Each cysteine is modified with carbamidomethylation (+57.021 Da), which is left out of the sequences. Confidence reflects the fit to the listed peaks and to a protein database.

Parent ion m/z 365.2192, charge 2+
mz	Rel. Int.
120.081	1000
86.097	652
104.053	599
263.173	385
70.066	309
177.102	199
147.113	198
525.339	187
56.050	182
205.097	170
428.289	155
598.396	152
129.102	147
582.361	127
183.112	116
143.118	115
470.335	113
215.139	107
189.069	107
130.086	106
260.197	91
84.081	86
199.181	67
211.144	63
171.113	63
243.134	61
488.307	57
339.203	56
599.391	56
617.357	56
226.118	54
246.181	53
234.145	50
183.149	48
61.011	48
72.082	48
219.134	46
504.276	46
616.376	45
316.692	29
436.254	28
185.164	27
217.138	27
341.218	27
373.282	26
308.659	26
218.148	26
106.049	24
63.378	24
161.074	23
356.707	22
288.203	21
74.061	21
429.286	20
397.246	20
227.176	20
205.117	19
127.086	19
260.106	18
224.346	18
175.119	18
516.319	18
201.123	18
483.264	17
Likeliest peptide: MGAPILK (prob. 0.99)
Modifications: none
Theoretical neutral mass: 728.4255 Da
Mass error: -2.2 ppm
Share of listed intensity explained: 41%
Precursor neutral mass: 728.424 Da
Peak annotations: imm P = 70.066 | imm K-17 = 84.081 | imm L/I = 86.097 | imm M = 104.053 | y1-18 = 129.102 | y1-17 = 130.086 | y1 = 147.113 | a2 = 161.074 | b2 = 189.069 | internal GAP = 226.118 | b3 = 260.106 | y2 = 260.197 | internal GAPI = 339.203 | precursor-17^2 = 356.707 | y3 = 373.282 | y4 = 470.335 | y6 = 598.396

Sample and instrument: Sample organism: Psylliodes chrysocephalus. The sample: material: whole body, adult females (pool of 4). Proteins were subjected to digestion with trypsin. Run on Q Exactive, fragmented with HCD.